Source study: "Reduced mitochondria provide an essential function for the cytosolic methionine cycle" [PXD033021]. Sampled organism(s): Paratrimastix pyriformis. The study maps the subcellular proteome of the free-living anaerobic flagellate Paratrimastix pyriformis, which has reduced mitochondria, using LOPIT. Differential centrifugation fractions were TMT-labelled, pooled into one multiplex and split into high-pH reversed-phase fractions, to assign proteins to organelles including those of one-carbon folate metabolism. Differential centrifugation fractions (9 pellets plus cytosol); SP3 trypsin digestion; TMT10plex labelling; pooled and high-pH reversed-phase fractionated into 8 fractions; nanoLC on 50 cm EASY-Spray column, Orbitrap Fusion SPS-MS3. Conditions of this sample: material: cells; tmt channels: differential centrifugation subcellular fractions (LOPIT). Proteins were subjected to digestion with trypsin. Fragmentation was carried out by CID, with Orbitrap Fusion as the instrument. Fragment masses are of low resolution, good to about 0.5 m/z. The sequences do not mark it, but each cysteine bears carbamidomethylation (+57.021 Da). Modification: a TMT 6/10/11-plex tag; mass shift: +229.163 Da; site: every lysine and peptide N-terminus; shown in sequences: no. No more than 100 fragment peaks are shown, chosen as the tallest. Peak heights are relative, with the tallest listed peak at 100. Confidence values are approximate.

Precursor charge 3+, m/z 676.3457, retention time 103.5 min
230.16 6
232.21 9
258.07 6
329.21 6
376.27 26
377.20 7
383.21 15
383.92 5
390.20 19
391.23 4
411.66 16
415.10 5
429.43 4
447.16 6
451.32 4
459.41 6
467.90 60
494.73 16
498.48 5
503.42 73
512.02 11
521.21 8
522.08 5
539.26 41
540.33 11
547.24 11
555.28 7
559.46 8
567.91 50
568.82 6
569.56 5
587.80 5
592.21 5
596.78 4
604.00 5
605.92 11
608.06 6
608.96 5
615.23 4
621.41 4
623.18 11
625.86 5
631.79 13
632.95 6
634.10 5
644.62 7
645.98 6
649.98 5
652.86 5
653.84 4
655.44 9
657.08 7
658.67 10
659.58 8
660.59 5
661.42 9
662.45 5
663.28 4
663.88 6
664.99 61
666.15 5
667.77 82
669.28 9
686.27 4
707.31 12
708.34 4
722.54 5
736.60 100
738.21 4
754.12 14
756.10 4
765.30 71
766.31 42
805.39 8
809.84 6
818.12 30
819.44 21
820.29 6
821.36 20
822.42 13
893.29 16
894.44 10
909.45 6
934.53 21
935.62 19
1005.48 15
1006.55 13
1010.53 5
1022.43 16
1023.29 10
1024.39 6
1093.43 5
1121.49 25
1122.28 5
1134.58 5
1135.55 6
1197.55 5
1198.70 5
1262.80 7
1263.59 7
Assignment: YTNVNLAEQPFMSQR
How sure: secure, 99%
Lower-ranked matches: none
Modified residues: only the fixed ones | Calculated mass: 2026.0145 Da | Precursor mass error: +0.4 ppm | Intensity explained: 43% | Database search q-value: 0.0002 | Residues the ladder does not order: T2-V4, P10-F11, S13-R15
Annotation:
| m/z | ion |
|---|---|
| 390.20 | y3 |
| 521.21 | y4 |
| 765.30 | y6 |
| 383.21 | y6^2+ |
| 893.29 | y7 |
| 447.16 | y7^2+ |
| 1022.43 | y8 |
| 512.02 | y8^2+ |
| 1093.43 | y9 |
| 547.24 | y9^2+ |
| 818.12 | y14^2+ |
| 707.31 | b4 |
| 821.36 | b5 |
| 934.53 | b6 |
| 467.90 | b6^2+ |
| 1005.48 | b7 |
| 503.42 | b7^2+ |
| 1134.58 | b8 |
| 567.91 | b8^2+ |
| 631.79 | b9^2+ |
| 754.12 | b11^2+ |
| 819.44 | b12^2+ |
| 391.23 | y3 isotope |
| 708.34 | b4 isotope |
| 766.31 | y6 isotope |
| 822.42 | b5 isotope |
| 894.44 | y7 isotope |
| 1023.29 | y8 isotope |